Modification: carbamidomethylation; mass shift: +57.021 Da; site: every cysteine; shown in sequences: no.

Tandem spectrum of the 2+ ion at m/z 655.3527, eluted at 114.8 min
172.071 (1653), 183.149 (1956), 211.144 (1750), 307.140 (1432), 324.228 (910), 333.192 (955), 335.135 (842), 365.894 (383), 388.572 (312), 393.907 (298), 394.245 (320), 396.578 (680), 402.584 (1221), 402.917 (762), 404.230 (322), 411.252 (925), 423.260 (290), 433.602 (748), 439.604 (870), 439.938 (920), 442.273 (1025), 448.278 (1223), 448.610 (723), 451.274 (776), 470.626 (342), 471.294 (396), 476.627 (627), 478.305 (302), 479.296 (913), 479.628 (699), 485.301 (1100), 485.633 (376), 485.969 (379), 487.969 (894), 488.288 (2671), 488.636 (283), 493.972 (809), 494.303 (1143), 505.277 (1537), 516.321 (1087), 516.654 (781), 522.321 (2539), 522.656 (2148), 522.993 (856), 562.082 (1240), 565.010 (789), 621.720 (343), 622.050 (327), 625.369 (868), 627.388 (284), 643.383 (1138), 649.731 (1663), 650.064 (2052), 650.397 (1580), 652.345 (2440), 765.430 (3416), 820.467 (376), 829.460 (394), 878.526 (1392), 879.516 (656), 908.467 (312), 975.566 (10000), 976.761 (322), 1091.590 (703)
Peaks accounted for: {"y2": 333.19, "y3": 404.23, "y4": 505.28, "y5": 652.35, "y6": 765.43, "y8": 975.57, "y8^2": 488.29, "b2": 172.07, "b3": 335.14, "a3": 307.14, "int PII": 324.23, "int PIIF": 471.29, "int PIIFTA": 643.38}
Proposed peptides: {"[+43.0058]-GAYPIIFTAWK": "very high, 99%"}
Elemental formula: C65H92N14O15
Monoisotopic mass: 1308.6867 Da
Precursor mass error: +3.2 ppm
Bonds covered: 7 of 10
Protein match: Armadillo repeat-containing protein 6 (ARMC6, Q6NXE6)
Protein positions: 135-145
Species: Homo sapiens

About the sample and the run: The sample is from Homo sapiens. Experimental condition: strain: NB4; material: cells; medium: RPMI-1640; method: label-free nanoLC-MS/MS, Q Exactive, Top10 HCD. Digestion of the proteins employed trypsin. Fragmentation was done with HCD.